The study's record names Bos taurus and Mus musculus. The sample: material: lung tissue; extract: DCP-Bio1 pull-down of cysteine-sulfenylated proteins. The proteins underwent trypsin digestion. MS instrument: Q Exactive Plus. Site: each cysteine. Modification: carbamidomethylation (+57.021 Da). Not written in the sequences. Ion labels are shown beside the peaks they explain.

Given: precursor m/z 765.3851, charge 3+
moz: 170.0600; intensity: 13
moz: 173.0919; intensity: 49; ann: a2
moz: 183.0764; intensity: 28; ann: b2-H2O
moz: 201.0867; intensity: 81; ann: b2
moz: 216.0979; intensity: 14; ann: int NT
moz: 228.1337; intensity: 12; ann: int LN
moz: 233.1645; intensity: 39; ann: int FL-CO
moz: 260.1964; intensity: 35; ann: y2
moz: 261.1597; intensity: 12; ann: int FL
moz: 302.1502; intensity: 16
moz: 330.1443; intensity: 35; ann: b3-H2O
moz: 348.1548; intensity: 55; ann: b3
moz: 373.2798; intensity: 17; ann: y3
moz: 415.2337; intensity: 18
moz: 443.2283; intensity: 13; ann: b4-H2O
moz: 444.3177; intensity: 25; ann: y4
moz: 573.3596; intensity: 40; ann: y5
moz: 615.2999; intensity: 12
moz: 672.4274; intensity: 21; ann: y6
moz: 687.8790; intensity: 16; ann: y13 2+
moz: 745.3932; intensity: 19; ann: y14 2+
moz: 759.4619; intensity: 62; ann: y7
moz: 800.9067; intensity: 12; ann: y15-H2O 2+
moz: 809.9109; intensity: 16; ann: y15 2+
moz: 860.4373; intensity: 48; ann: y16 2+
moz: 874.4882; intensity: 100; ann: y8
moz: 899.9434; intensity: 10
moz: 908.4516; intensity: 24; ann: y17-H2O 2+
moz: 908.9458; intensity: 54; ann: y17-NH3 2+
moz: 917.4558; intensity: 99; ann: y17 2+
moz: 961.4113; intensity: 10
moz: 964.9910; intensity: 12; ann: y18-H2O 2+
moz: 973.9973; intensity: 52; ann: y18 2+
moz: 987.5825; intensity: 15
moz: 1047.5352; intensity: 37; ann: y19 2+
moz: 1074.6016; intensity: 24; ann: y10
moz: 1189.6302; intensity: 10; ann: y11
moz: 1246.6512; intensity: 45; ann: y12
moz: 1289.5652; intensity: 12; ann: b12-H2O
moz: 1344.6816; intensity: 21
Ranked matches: {"EAFLNTEDKGDSLDSVEALIK": "99%"}
Modifications: none; Chemical formula: C99H160N24O38; Monoisotopic mass: 2293.1325 Da; Error: +0.4 ppm; Explained intensity: 91%; Bond coverage: 17 of 20; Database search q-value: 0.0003; Order not fixed by the main ion series: E1-A2, S12-L13, I20-K21